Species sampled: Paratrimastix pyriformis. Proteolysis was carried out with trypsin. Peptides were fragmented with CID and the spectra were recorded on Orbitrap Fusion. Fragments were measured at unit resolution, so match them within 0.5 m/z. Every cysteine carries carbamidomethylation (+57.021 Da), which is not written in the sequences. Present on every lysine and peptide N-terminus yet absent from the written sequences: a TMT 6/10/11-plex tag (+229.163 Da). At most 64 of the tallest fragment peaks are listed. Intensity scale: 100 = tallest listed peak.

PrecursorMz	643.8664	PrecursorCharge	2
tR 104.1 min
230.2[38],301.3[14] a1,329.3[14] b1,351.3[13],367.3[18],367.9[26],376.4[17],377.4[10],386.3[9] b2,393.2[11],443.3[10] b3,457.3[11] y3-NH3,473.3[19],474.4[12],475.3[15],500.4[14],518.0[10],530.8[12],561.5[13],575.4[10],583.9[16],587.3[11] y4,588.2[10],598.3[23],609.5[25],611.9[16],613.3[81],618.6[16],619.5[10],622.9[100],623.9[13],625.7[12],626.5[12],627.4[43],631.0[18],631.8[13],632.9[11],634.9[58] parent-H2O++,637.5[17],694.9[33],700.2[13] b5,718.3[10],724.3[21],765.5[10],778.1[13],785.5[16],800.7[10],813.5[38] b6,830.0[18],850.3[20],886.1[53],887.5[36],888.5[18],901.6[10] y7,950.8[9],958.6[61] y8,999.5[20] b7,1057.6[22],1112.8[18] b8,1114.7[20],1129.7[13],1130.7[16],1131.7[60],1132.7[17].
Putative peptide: VGGPCIWLR [99%]
Modified residues: only the fixed ones
Formula: C56[13C]4H96N15[15N]O13S
Calculated mass: 1285.7168 Da
Precursor error: +1.1 ppm
Intensity explained: 21%
Protein: GYF domain-containing protein (PAPYR_3876, A0ABQ8ULS8)
Taxon: Paratrimastix pyriformis
Measured neutral mass: 1285.718 Da
Stretches of unproven order: P4-C5